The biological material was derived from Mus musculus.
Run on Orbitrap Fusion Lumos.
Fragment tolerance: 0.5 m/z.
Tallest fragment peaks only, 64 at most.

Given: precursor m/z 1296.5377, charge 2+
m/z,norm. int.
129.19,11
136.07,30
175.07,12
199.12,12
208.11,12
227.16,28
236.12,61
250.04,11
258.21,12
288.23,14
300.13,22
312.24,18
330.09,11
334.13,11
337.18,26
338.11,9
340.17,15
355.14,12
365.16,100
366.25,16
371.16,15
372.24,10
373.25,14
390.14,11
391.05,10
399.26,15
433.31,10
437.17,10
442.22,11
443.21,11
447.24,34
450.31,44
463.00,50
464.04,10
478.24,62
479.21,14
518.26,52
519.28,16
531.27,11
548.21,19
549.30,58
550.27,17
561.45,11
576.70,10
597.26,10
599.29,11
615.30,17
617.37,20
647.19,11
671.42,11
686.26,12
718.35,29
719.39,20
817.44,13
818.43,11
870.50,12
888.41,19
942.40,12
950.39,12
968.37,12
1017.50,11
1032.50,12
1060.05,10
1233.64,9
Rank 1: S[Phospho]S[Phospho]PEIAPSDVTDESEAVTVAGNEK
Confidence: likely, 75%
Close rivals: SS[Phospho]PEIAPSDVT[Phospho]DESEAVTVAGNEK (unlikely, 5%); SS[Phospho]PEIAPS[Phospho]DVTDESEAVTVAGNEK (unlikely, 5%)
The peaks do not settle the modification site.
Protein: Epidermal growth factor receptor substrate 15 (Eps15, P42567)
Residues: 561-584
Taxon: Mus musculus
Fragment assignments (first sequence): 518.26 = y_5+ | 463.00 = b_4-H3PO4+ | 447.24 = y_4+ | 718.35 = y_7+ | 617.37 = y_6+ | 888.41 = y_9+ | 519.28 = y_5+ 13C | 817.44 = y_8+ | 870.50 = y_9-H2O+ | 647.19 = b_6-H3PO4+ | 129.19 = y_1-H2O+ | 334.13 = b_3-H3PO4+ | 599.29 = y_6-H2O+ | 390.14 = y_3+ | 1017.50 = y_10+ | 464.04 = b_4-H3PO4+ 13C | 1233.64 = y_12+